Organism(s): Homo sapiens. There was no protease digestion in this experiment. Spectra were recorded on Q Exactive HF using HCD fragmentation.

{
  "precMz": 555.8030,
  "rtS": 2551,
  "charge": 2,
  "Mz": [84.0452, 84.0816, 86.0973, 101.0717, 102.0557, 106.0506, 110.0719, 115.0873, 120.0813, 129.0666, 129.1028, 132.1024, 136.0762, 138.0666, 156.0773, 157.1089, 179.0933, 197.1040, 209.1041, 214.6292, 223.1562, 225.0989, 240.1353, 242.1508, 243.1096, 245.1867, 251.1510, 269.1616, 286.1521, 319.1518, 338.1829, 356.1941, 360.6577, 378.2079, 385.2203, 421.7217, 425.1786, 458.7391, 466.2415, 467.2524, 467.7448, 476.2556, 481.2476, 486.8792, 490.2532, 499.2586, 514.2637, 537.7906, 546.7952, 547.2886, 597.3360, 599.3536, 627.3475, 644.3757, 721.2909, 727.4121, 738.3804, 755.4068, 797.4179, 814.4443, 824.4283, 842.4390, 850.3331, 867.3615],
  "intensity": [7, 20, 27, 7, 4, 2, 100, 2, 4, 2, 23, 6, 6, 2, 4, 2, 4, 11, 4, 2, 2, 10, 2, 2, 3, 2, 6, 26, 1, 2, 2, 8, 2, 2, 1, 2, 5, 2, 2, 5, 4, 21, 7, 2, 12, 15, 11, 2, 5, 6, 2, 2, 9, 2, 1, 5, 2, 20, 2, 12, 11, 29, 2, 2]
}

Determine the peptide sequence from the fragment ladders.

Precursor m/z = 555.8030, charge = 2+, neutral mass = 1109.591 Da.

The y ladder begins at 19.018 (water plus a proton) and is read from the C-terminus:
y1 132.1024: +113.0846 = L/I
y2 269.1616: +137.0592 = H
y3 356.1941: +87.0325 = S
y5 597.3360: +241.1419 = tentatively L/I + Q, order unknown
Intact peptide (MH+) less the final y ion: 513.26 = residues not identified by this step

The b ladder begins at 1.007 (a proton) and is read from the N-terminus:
b2 286.1521: +285.1448 = tentatively E + R, or V + W, order unknown
b3 385.2203: +99.0682 = V
b4 514.2637: +129.0434 = E
b5 627.3475: +113.0838 = L/I
b6 755.4068: +128.0593 = Q
b7 842.4390: +87.0322 = S
Step from the final b ion to the whole peptide (MH+ - H2O): 250.15 = tentatively H + L/I, order unknown

What the steps support is [285.1448 Da]VELQSHL; they leave the rest open. Any L could be I.

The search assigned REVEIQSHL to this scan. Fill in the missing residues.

RE accounts for the 285.1448 gap (calc. 285.144).
Its calculated mass is 1109.583 Da, and the precursor gives 1109.591.

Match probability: 0.99
Fragment annotation: H immonium at 110.07; b7 at 842.44; L/I immonium at 86.10; y2 at 269.16; b6 at 755.41; b8(2+) at 490.25; a7 at 814.44; b4 at 514.26; b7-H2O at 824.43; int(SH-CO) at 197.10; int(SH) at 225.10; b5 at 627.35; y3 at 356.19; E-H2O immonium at 84.05; b8-H2O(2+) at 481.25; Q immonium at 101.07; y1 at 132.10; precursor-NH3(2+) at 547.29; y2-H2O at 251.15; precursor-H2O(2+) at 546.80; a6 at 727.41; E immonium at 102.06; y3-H2O at 338.18; a5 at 599.35; int(IQ) at 242.15; b7(2+) at 421.72; b6(2+) at 378.21; b6-NH3 at 738.38; y5 at 597.34; y4-H2O at 466.24; b3 at 385.22; b2 at 286.15